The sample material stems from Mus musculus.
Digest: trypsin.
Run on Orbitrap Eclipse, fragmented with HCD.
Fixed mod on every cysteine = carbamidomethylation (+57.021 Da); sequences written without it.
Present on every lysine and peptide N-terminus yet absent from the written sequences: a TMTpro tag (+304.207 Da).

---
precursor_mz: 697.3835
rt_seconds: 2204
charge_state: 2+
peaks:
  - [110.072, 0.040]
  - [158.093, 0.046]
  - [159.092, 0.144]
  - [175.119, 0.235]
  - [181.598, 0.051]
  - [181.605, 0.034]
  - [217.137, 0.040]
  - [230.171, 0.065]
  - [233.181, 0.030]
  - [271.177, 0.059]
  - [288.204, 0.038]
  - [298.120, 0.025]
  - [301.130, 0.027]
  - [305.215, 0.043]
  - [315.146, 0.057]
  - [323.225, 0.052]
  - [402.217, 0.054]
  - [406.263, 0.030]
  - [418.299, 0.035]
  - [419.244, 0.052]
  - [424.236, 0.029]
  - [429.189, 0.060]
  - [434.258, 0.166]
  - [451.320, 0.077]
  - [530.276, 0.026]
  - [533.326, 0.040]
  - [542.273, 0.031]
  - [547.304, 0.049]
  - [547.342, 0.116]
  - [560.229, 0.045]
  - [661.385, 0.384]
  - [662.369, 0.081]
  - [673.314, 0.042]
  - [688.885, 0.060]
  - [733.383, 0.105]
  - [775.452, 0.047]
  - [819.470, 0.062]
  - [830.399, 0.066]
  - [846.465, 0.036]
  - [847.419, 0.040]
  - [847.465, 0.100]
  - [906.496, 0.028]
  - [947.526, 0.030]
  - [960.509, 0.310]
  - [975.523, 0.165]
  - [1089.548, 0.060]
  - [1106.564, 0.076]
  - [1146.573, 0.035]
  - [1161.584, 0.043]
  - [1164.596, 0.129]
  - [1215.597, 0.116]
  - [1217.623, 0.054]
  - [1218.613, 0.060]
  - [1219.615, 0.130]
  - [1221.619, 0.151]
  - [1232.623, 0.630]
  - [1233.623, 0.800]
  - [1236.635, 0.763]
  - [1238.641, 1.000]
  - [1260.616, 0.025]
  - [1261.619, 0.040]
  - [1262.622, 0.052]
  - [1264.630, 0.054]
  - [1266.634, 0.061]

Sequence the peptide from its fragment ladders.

The precursor is at m/z 697.3835, its charge is 2+, and its neutral mass is 1392.752 Da.

y series (read from the C-terminus; start 19.018, water plus a proton):
y1 175.119: +156.101 = R
y2 288.204: +113.085 = L/I
y3 419.244: +131.040 = M
y4 547.304: +128.060 = Q
y5 733.383: +186.079 = W
y6 847.419: +114.036 = N
y7 960.509: +113.090 = L/I
Remaining mass between the last y ion and MH+: 433.25 = E with the terminal +304.21

b series read N-terminus first; origin at a proton (1.007):
b1 434.258: +433.251 = E with the terminal +304.21
b2 547.342: +113.084 = L/I
b3 661.385: +114.043 = N
b4 847.465: +186.080 = W
b5 975.523: +128.058 = Q
b6 1106.564: +131.041 = M
Delta mass, final b ion to full peptide (MH+ minus water): 269.19 = perhaps L/I + R (order unknown)

Peptide: EINWQMIR | calculated mass: 1392.751 Da. The masses do not tell L from I, so that choice is not read from the ladders.

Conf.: confident
Fragment annotation: 158.09 is y1-NH3+ | 159.09 is imm W | 175.12 is y1+ | 271.18 is y2-NH3+ | 288.20 is y2+ | 305.22 is tag ion | 402.22 is y3-NH3+ | 406.26 is a1+ | 419.24 is y3+ | 429.19 is NWQ internal | 434.26 is b1+ | 530.28 is y4-NH3+ | 542.27 is INWQ internal | 547.30 is y4+ | 547.34 is b2+ | 560.23 is NWQM internal | 661.39 is b3+ | 733.38 is y5+ | 819.47 is a4+ | 830.40 is y6-NH3+ | 847.42 is y6+ | 847.47 is b4+ | 947.53 is a5+ | 960.51 is y7+ | 975.52 is b5+ | 1089.55 is b6-NH3+ | 1106.56 is b6+